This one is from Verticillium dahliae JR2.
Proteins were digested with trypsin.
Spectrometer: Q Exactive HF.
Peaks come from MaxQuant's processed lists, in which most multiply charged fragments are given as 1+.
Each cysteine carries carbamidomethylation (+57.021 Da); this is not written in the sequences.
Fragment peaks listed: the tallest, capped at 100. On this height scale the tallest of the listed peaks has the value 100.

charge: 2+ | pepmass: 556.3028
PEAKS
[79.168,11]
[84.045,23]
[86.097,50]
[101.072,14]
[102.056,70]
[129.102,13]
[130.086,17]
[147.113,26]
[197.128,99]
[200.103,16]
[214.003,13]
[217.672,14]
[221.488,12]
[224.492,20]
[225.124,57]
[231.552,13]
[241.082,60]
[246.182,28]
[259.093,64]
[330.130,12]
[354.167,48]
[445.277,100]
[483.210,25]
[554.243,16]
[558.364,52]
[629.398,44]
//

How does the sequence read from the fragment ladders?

The precursor ion (m/z 556.3028, charge 2+) has a neutral mass of 1110.591 Da.

y series read C-terminus first; origin at water plus a proton (19.018):
y1 147.113: +128.095 = K
y2 246.182: +99.069 = V
y4 445.277: +199.095 = maybe A + Q; order not shown
y5 558.364: +113.087 = L/I
y6 629.398: +71.034 = A
Intact peptide (MH+) less the final y ion: 482.20 = a gap, not read here

b ions read from the N-terminal end; the starting point is a proton (1.007):
b? 225.124: +224.117 = a gap, not read here
b? 354.167: +129.043 = E
b? 483.210: +129.043 = E
b? 554.243: +71.033 = A

That gives [gap 224.117]EEAL[gap 199.095]VK; these steps do not settle the rest. I and L are not distinguished.

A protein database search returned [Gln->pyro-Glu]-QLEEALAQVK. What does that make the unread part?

224.117 = [Gln->pyro-Glu]-QL (calculated 224.116)
199.095 = AQ (calculated 199.096)
The peptide's calculated mass is 1110.592 Da.

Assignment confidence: 0.99
Ions assigned: {"a1": 84.045, "L/I immonium": 86.097, "Q immonium": 101.072, "E immonium": 102.056, "y1-H2O": 129.102, "y1-NH3": 130.086, "y1": 147.113, "a2": 197.128, "internal AQ": 200.103, "b2": 225.124, "internal EE-H2O": 241.082, "y2": 246.182, "internal EE": 259.093, "internal EEA": 330.130, "b3": 354.167, "y4": 445.277, "b4": 483.210, "b5": 554.243, "y5": 558.364, "y6": 629.398}